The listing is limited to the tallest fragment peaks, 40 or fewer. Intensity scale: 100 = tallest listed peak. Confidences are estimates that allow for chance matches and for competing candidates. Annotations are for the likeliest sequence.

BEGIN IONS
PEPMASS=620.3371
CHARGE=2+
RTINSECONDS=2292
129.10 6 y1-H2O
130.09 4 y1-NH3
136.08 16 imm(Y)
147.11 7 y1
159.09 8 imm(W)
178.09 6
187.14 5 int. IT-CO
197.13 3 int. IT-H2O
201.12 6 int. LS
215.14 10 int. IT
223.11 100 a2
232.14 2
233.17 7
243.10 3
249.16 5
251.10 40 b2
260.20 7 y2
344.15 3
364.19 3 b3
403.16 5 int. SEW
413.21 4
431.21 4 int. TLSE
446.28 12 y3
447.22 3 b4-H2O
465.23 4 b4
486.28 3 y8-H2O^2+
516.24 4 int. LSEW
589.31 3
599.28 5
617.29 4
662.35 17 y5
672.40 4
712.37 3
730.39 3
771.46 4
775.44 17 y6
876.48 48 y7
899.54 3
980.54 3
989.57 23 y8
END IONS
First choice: SYITLSEWLK [0.99]
Mods: none | Molecular formula: C59H90N12O17 | Monoisotopic mass: 1238.6547 Da | Precursor mass error: +4.0 ppm | Explained intensity: 85% | Bonds covered: 7 of 9

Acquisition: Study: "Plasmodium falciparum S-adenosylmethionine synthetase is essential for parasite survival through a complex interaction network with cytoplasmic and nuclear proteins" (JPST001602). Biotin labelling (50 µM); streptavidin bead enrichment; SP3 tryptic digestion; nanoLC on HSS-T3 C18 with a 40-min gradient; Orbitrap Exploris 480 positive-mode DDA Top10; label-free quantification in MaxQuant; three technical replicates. Sample details: organism: Plasmodium falciparum; strain: NF54; extract: streptavidin pull-down of biotinylated proteins; method: nanoLC-MS/MS Orbitrap Exploris 480 DDA positive mode. Proteins were cut into peptides with trypsin. MS2 fragmentation method: HCD.